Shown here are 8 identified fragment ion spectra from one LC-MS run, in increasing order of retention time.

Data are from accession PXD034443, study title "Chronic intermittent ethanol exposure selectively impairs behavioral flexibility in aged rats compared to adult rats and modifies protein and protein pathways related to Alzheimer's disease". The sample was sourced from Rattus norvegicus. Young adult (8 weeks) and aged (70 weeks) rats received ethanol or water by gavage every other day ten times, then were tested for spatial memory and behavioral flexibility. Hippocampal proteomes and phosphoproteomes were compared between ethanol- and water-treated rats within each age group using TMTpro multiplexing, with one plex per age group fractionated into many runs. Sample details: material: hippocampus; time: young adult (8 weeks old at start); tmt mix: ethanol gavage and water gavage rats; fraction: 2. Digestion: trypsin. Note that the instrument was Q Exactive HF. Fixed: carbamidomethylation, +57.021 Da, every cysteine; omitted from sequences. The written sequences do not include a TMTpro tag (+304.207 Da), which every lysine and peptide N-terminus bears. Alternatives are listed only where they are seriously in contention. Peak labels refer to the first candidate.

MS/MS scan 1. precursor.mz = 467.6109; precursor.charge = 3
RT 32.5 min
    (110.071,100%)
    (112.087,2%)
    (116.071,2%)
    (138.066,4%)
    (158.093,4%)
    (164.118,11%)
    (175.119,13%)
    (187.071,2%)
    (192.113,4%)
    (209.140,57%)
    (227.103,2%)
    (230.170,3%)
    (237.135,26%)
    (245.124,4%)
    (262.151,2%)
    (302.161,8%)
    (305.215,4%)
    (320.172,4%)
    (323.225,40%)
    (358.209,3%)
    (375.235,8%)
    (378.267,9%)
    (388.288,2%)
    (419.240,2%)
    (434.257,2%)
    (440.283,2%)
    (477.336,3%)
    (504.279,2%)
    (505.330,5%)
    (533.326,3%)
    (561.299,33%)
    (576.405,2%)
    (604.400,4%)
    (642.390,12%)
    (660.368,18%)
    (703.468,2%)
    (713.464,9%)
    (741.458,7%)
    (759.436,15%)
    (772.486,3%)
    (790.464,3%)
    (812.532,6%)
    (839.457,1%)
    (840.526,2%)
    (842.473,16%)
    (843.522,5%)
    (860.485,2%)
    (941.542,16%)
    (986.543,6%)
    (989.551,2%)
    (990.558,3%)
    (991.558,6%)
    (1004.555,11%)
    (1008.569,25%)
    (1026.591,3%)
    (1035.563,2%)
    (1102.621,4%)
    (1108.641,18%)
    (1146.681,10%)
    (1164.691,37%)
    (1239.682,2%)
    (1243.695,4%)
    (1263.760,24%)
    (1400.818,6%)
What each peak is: 175.119 y1 +R | 262.151 y2 +S | 375.235 y3 +L | 504.279 y4 +E | 561.299 y5 +G | 660.368 y6 +V | 759.436 y7 +V | 860.485 y8 +T | 642.390 b3 +HVT | 741.458 b4 +V | 840.526 b5 +V | 1026.591 b7 +GE | 158.093 y1-NH3 | 245.124 y2-NH3 | 358.209 y3-NH3 | 842.473 y8-H2O | 941.542 y9-H2O | 713.464 a4 | 812.532 a5 | 1400.818 p | 187.071 internal GE | 110.071 immonium H | 112.087 immonium R-NH3 | 305.215 intact tag
Putative IDs:
1. HVTVVGELSR - 0.99
Bonds covered: 8 of 9

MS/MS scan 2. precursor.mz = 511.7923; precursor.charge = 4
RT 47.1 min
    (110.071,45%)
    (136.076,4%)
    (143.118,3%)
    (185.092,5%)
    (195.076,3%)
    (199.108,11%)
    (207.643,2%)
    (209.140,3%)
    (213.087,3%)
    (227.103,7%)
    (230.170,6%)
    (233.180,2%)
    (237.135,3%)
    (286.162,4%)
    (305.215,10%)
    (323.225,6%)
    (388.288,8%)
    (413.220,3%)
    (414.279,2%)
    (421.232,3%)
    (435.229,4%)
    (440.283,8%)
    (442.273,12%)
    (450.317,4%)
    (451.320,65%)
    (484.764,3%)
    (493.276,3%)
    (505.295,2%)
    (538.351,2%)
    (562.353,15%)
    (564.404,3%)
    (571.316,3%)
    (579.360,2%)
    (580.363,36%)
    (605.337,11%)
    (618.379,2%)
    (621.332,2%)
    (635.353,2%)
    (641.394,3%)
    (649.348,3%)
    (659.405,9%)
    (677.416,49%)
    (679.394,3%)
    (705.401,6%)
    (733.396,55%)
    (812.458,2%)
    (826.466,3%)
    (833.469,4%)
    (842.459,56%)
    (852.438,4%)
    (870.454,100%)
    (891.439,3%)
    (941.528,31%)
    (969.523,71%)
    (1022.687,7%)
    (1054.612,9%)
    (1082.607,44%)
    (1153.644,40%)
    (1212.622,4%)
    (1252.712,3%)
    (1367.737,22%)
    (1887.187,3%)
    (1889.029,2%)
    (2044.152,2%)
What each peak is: 451.320 y1 +K | 580.363 y2 +E | 677.416 y3 +P | 442.273 b1 +H | 605.337 b2 +Y | 733.396 b3 +Q | 870.454 b4 +H | 969.523 b5 +V | 1082.607 b6 +L | 1153.644 b7 +A | 1252.712 b8 +V | 1367.737 b9 +D | 562.353 y2-H2O | 659.405 y3-H2O | 852.438 b4-H2O | 414.279 a1 | 705.401 a3 | 842.459 a4 | 941.528 a5 | 1054.612 a6 | 2044.152 p | 185.092 internal DP-CO | 199.108 internal PE-CO | 209.140 internal HV-CO | 213.087 internal DP | 227.103 internal PE | 237.135 internal HV | 110.071 immonium H | 136.076 immonium Y | 305.215 intact tag
Putative IDs:
1. HYQHVLAVDPEK - 0.99
Bonds covered: 11 of 11

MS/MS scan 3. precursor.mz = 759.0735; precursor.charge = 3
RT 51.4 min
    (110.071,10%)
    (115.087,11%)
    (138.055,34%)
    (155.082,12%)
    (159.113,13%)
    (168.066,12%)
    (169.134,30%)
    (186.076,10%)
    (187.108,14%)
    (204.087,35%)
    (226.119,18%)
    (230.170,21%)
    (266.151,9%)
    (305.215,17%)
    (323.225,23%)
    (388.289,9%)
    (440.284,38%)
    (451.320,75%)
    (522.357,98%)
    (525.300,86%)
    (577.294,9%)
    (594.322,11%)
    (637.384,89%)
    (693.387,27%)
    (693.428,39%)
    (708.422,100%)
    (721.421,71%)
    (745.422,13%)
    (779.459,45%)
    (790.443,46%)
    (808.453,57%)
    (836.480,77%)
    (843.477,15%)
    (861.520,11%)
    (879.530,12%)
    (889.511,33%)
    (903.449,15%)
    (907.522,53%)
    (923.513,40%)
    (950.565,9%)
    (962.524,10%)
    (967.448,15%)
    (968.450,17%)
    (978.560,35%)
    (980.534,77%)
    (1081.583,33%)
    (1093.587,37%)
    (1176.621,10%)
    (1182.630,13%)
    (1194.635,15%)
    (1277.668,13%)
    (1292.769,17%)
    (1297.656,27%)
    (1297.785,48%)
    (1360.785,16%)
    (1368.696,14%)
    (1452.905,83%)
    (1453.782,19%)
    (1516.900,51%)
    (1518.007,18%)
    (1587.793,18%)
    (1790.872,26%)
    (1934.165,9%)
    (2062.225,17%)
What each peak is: 451.320 y1 +K | 522.357 y2 +A | 637.384 y3 +D | 708.422 y4 +A | 779.459 y5 +A | 836.480 y6 +G | 923.513 y7 +S | 980.534 y8 +G | 1081.583 y9 +T | 1182.630 y10 +T | 1297.656 y11 +D | 1368.696 y12 +A | 525.300 b2 +YG | 721.421 b4 +PV | 808.453 b5 +S | 907.522 b6 +V | 978.560 b7 +A | 1093.587 b8 +D | 1194.635 b9 +T | 962.524 y8-H2O | 790.443 b5-H2O | 889.511 b6-H2O | 1176.621 b9-H2O | 1277.668 b10-H2O | 440.284 a1 | 693.428 a4 | 879.530 a6 | 950.565 a7 | 155.082 internal GP | 159.113 internal VS-CO | 187.108 internal VS | 305.215 intact tag
Putative IDs:
1. YGPVSVADTTGSGAADAK - 0.99
Bonds covered: 15 of 17

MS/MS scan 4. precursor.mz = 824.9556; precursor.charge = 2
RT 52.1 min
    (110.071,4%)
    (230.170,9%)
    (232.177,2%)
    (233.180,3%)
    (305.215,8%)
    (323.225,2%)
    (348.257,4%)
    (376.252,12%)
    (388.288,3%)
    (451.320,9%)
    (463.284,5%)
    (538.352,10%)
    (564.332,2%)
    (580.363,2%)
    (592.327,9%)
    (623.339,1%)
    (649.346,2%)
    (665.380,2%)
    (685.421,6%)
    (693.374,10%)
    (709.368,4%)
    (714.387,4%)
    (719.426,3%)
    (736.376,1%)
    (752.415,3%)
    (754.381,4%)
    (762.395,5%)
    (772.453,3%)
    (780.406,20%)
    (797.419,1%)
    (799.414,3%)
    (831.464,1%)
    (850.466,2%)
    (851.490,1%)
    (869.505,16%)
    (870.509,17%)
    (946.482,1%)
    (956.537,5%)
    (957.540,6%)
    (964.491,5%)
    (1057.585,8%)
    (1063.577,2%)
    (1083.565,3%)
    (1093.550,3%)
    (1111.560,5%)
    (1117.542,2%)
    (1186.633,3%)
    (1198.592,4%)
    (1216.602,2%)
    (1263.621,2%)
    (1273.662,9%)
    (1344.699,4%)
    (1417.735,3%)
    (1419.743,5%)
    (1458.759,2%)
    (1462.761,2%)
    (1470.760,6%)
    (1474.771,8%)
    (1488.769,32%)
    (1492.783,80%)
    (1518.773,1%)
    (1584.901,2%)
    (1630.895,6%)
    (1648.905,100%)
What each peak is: 451.320 y1 +K | 538.352 y2 +S | 685.421 y3 +F | 772.453 y4 +S | 869.505 y5 +P | 956.537 y6 +S | 1057.585 y7 +T | 1186.633 y8 +E | 1273.662 y9 +S | 376.252 b1 +A | 463.284 b2 +S | 592.327 b3 +E | 693.374 b4 +T | 780.406 b5 +S | 964.491 b7 +PS | 1111.560 b8 +F | 1198.592 b9 +S | 851.490 y5-H2O | 762.395 b5-H2O | 946.482 b7-H2O | 1093.550 b8-H2O | 348.257 a1 | 564.332 a3 | 665.380 a4 | 752.415 a5 | 1083.565 a8 | 1648.905 p | 305.215 intact tag | 870.509 y5 13C | 957.540 y6 13C
Putative IDs:
1. ASETSPSFSK - 0.99
Bonds covered: 9 of 9

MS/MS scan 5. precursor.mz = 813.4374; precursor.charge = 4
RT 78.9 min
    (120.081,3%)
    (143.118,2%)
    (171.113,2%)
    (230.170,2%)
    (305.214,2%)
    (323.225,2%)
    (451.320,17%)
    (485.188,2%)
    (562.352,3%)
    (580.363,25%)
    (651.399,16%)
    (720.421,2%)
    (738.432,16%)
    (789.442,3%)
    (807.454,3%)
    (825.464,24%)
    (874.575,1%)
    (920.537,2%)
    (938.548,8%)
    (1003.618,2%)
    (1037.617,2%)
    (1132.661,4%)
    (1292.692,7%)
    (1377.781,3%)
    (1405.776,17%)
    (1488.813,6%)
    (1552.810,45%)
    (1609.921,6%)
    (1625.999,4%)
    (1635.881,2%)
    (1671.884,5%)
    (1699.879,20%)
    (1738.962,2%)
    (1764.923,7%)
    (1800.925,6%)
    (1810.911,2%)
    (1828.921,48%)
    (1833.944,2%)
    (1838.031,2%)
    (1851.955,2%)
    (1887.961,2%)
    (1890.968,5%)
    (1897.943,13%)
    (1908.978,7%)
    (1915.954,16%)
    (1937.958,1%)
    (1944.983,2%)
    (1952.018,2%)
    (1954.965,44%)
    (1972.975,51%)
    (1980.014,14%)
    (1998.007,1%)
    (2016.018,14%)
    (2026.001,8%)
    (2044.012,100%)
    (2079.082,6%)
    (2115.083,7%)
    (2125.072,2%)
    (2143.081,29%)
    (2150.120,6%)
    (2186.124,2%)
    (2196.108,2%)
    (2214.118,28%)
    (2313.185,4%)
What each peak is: 451.320 y1 +K | 580.363 y2 +E | 651.399 y3 +A | 738.432 y4 +S | 825.464 y5 +S | 938.548 y6 +L | 1037.617 y7 +V | 874.575 b2 +HK | 1003.618 b3 +E | 1132.661 b4 +E | 1292.692 b5 +C | 1405.776 b6 +L | 1552.810 b7 +M[+15.9949] | 1699.879 b8 +F | 1828.921 b9 +E | 1915.954 b10 +S | 1972.975 b11 +G | 2044.012 b12 +A | 2143.081 b13 +V | 2214.118 b14 +A | 2313.185 b15 +V | 562.352 y2-H2O | 720.421 y4-H2O | 807.454 y5-H2O | 920.537 y6-H2O | 1488.813 b7-CH4SO | 1635.881 b8-CH4SO | 1764.923 b9-CH4SO | 1810.911 b9-H2O | 1851.955 b10-CH4SO | 1897.943 b10-H2O | 1908.978 b11-CH4SO | 1954.965 b11-H2O | 1980.014 b12-CH4SO | 2026.001 b12-H2O | 2079.082 b13-CH4SO | 2125.072 b13-H2O | 2150.120 b14-CH4SO | 2196.108 b14-H2O | 1377.781 a6 | 1671.884 a8 | 1800.925 a9 | 1887.961 a10 | 1944.983 a11 | 2016.018 a12 | 2115.083 a13 | 2186.124 a14 | 143.118 internal AV-CO | 171.113 internal AV | 120.081 immonium F | 305.214 intact tag
Putative IDs:
1. HKEECLM[+15.9949]FESGAVAVLSSAEK - 0.99
Bonds covered: 19 of 20

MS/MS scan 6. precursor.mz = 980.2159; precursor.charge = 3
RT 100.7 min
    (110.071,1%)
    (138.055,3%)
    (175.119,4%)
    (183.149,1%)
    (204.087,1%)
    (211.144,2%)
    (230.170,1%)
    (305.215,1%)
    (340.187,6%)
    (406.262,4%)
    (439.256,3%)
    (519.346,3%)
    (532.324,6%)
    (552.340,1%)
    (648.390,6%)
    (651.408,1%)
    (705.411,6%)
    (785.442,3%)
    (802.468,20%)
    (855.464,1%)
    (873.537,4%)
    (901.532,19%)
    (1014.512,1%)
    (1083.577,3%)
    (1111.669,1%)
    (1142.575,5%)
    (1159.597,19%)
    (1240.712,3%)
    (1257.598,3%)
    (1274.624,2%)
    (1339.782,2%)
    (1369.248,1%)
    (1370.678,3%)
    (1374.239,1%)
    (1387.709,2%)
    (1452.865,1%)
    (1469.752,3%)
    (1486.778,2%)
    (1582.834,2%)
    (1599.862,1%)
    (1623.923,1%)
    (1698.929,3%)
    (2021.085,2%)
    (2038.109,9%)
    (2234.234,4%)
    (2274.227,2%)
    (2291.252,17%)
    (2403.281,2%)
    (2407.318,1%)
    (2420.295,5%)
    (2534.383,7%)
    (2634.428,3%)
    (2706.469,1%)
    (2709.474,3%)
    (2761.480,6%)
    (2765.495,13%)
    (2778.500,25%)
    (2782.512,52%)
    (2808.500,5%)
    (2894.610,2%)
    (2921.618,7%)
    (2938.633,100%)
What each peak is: 175.119 y1 +R | 532.324 y4 +PIF | 1159.597 y9 | 1274.624 y10 +D | 1387.709 y11 +I | 1486.778 y12 +V | 1599.862 y13 +I | 1698.929 y14 +V | 2038.109 y17 +PLE | 2234.234 y19 +PV | 2291.252 y20 +G | 2420.295 y21 +E | 406.262 b1 +T | 519.346 b2 +L | 648.390 b3 +E | 705.411 b4 +G | 802.468 b5 +P | 901.532 b6 +V | 1111.669 b8 +PL | 1240.712 b9 +E | 1339.782 b10 +V | 1452.865 b11 +I | 2407.318 b19 | 785.442 y6-NH3 | 1014.512 y8-NH3 | 1142.575 y9-NH3 | 1257.598 y10-NH3 | 1370.678 y11-NH3 | 1469.752 y12-NH3 | 1582.834 y13-NH3 | 2021.085 y17-NH3 | 2274.227 y20-NH3 | 2403.281 y21-NH3 | 1374.239 b22-NH3(2+) | 873.537 a6 | 2938.633 p | 340.187 internal PLE | 439.256 internal VPLE | 552.340 internal PLEVI | 651.408 internal PLEVIV | 305.215 intact tag
Putative IDs:
1. TLEGPVPLEVIVIDQNDNRPIFR - 0.99
Bonds covered: 15 of 22

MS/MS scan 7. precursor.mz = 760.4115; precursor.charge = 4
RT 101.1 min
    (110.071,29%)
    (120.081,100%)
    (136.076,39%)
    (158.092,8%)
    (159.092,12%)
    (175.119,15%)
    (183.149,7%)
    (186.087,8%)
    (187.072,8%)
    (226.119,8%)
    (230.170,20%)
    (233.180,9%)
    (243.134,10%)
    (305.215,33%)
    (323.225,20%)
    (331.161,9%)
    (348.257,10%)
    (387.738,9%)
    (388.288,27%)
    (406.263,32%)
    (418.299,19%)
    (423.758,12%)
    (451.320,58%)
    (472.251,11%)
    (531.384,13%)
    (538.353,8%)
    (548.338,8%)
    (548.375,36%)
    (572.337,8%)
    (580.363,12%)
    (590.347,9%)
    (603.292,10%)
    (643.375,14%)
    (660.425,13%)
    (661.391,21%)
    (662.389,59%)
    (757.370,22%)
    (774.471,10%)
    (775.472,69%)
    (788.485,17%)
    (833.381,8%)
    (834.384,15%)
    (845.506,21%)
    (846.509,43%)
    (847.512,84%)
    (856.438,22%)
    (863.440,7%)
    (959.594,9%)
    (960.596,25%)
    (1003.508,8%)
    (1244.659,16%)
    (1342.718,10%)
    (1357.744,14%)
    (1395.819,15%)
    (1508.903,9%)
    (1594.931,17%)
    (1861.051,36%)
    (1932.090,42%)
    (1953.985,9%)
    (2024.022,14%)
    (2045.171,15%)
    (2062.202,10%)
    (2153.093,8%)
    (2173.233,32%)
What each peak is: 175.119 y1 +R | 863.440 y8 | 1342.718 y13 | 2024.022 y18 | 418.299 b1 +L | 531.384 b2 +L | 660.425 b3 +E | 788.485 b4 +Q | 158.092 y1-NH3 | 1003.508 y18-H2O(2+) | 120.081 immonium F | 305.215 intact tag
Putative IDs:
1. LLEQVQACFFRPPSVVVSCAGITR - 0.90
Bonds covered: 8 of 23

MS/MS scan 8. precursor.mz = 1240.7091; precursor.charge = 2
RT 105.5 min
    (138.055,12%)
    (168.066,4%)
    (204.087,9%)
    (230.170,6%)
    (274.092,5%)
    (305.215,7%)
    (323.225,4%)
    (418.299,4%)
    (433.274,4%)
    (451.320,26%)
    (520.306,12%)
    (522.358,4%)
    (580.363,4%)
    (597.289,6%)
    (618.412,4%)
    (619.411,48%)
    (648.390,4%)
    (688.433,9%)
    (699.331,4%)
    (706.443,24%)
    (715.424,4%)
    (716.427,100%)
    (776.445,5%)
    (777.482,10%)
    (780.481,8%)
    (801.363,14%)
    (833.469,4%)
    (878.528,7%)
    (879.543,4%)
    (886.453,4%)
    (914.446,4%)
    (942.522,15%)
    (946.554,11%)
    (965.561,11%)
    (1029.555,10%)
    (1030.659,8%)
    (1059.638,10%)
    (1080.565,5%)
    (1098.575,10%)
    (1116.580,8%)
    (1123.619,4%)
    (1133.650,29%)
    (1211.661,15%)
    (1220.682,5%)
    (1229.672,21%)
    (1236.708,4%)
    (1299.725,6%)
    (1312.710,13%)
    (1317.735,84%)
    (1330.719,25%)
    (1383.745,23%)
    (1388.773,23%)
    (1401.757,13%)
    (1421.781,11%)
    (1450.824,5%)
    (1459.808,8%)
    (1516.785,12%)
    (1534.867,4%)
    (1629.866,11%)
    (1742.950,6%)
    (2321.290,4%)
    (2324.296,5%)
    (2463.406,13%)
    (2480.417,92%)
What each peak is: 451.320 y1 +K | 580.363 y2 +E | 780.481 y4 +SL | 879.543 y5 +V | 1123.619 y7 +DE | 1236.708 y8 +L | 1421.781 y10 +GQ | 1534.867 y11 +I | 648.390 b3 +TEL | 776.445 b4 +Q | 833.469 b5 +G | 946.554 b6 +L | 1059.638 b7 +I | 2480.417 p | 305.215 intact tag
Putative IDs:
1. TELQGLIGQLDEVSLEK - 0.90
Bonds covered: 11 of 16